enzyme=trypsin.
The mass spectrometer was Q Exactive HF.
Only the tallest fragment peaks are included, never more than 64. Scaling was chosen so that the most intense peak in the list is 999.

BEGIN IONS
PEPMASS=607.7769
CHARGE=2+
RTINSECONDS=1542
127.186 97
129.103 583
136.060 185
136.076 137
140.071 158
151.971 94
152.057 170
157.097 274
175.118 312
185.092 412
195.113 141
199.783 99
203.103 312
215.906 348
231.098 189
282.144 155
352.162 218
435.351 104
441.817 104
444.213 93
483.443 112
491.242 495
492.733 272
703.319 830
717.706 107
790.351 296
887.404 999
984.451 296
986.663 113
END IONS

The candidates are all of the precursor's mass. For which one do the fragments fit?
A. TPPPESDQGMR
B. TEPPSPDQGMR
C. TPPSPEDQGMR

B: TEPPSPDQGMR.

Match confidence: high
Assignments:
157.097: internal PS-CO
175.118: y_1
185.092: internal PS
195.113: internal PP
203.103: a_2
231.098: b_2
282.144: internal PPS
352.162: y_6²⁺
491.242: y_4
492.733: y_9²⁺
703.319: y_6
790.351: y_7
887.404: y_8
984.451: y_9